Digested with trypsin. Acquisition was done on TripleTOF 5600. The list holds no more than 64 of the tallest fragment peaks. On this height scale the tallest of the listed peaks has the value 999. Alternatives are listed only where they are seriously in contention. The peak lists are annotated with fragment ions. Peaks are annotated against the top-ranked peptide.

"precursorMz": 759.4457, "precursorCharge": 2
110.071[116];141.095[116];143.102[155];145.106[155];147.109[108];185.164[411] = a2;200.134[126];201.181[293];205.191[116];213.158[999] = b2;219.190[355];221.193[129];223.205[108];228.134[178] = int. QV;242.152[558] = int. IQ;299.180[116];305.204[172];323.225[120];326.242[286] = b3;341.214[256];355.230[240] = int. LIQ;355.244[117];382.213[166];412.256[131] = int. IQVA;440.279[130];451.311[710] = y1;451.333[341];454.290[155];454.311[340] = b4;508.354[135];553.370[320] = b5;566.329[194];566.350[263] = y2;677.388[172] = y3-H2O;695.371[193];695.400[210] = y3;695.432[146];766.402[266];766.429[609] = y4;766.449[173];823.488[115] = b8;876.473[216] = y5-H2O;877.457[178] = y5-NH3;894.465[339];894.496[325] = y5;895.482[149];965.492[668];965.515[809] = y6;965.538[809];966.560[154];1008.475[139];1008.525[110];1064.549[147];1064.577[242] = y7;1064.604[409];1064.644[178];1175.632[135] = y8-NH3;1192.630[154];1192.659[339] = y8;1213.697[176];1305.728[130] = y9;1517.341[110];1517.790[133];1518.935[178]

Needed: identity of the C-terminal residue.
It is lysine (K).

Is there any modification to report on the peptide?
Yes (an iTRAQ 8-plex tag on K11).

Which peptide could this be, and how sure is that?
VLIQVAQAEDK[+304.2054] (0.99)

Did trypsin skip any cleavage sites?
Missed cleavages: none.